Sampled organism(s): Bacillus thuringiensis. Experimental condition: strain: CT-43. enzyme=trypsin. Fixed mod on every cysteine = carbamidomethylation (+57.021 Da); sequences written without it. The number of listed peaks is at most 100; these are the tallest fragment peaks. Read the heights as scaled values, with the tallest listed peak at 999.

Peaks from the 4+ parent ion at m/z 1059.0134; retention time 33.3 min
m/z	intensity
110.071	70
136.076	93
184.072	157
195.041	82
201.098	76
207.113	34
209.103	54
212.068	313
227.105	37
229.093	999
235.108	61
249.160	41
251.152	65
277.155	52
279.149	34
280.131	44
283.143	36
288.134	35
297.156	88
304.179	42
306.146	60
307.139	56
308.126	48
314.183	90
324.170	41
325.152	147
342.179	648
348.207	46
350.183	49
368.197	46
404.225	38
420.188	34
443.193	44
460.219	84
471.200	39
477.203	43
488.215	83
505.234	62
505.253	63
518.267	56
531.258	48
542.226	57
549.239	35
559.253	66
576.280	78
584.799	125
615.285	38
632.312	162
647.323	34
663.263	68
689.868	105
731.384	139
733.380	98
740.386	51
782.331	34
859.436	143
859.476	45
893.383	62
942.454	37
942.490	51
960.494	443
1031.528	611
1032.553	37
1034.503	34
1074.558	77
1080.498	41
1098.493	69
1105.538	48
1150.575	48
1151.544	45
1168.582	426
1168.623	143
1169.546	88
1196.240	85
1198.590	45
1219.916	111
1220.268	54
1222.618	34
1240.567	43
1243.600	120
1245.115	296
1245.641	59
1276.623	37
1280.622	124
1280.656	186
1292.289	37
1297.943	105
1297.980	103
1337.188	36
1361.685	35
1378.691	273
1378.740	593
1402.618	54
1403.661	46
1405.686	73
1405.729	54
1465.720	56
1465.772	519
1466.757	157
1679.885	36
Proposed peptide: NNIYAANENGTM[Oxidation]IHLAPEDYTGFTISPIHATQVNNQTR at M+1
Reliability: probable
Modified residues: oxidation on M12
Chemical formula: C182H279N53O62S
Theoretical neutral mass: 4231.0029 Da
Explained intensity: 69%
Order taken from the database: N7-I13, P17-D19, Y20-T21, G22-F23, T24-I25, P27-I28, Q36-R38
Ion assignments: b2 = 229.093; b3 = 342.179; y9 = 1031.528; y12 = 1378.740; y13 = 1465.772; y8 = 960.494; y10 = 1168.582; b2-17 = 212.068; y22^2 = 1245.115; y5 = 632.312; b3-17 = 325.152; y7 = 859.436; y6 = 731.384; y10^2 = 584.799; y23^2 = 1280.622; y12^2 = 689.868; y13^2 = 733.380; imm. Y = 136.076; a3 = 314.183; b4-17 = 488.215; b5 = 576.280; y19^2 = 1074.558; a2 = 201.098; y25^2 = 1405.686; imm. H = 110.071; internal PEDYTG = 663.263; b5-17 = 559.253; internal IH = 251.152; b4 = 505.234; internal YA = 235.108; internal YAA = 306.146; y4 = 518.267; internal HA = 209.103; internal IY = 277.155; y17^2 = 942.490; y10-18 = 1150.575; internal PIH = 348.207; y10-17 = 1151.544; b3-18 = 324.170; internal IY-28 = 249.160; y5-17 = 615.285; y3 = 404.225; internal PE = 227.105; y15 = 1679.885; y24^2 = 1337.188; y12-17 = 1361.685; internal YA-28 = 207.113; b6 = 647.323; internal YAAN = 420.188